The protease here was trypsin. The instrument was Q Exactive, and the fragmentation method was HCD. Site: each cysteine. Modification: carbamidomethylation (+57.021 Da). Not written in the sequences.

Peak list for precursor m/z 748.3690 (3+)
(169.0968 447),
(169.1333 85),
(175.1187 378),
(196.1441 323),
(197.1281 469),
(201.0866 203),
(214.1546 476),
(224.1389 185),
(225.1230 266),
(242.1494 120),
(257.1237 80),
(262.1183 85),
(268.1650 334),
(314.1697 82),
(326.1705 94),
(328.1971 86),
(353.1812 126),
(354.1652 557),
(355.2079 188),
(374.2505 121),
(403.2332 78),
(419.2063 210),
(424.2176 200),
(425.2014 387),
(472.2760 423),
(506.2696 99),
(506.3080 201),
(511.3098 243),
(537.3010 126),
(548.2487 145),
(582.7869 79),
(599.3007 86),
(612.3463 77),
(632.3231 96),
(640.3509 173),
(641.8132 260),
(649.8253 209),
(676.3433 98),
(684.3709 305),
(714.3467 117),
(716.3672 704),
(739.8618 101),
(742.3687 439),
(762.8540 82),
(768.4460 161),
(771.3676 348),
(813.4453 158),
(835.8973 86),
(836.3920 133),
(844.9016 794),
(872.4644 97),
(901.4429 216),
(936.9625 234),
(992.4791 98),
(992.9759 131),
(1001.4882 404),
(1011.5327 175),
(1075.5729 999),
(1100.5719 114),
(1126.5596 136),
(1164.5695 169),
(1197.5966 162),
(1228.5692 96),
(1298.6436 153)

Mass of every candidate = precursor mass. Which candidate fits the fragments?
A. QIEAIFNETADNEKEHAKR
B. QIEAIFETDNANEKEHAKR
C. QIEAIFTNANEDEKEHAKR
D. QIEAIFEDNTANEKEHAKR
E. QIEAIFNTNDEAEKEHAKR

A

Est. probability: 0.90
Fragment ions: y_1 175.1187, EA internal 201.0866, a_2 214.1546, b_2-H2O 224.1389, b_2-NH3 225.1230, b_2 242.1494, FN internal 262.1183, IEA internal 314.1697, b_3-H2O 353.1812, b_3-NH3 354.1652, y_3 374.2505, b_4-H2O 424.2176, b_4-NH3 425.2014, y_8^2 506.2696, y_4 511.3098, b_5-H2O 537.3010, y_10^2 599.3007, y_5 640.3509, y_11^2 649.8253, b_6-H2O 684.3709, y_12^2 714.3467, precursor-H2O^3 742.3687, y_13-NH3^2 762.8540, y_6 768.4460, y_13^2 771.3676, y_14-H2O^2 835.8973, y_14-NH3^2 836.3920, y_14^2 844.9016, y_15^2 901.4429, y_16^2 936.9625, y_17-H2O^2 992.4791, y_17-NH3^2 992.9759, y_17^2 1001.4882, y_8 1011.5327, y_9 1126.5596, y_10 1197.5966, y_11 1298.6436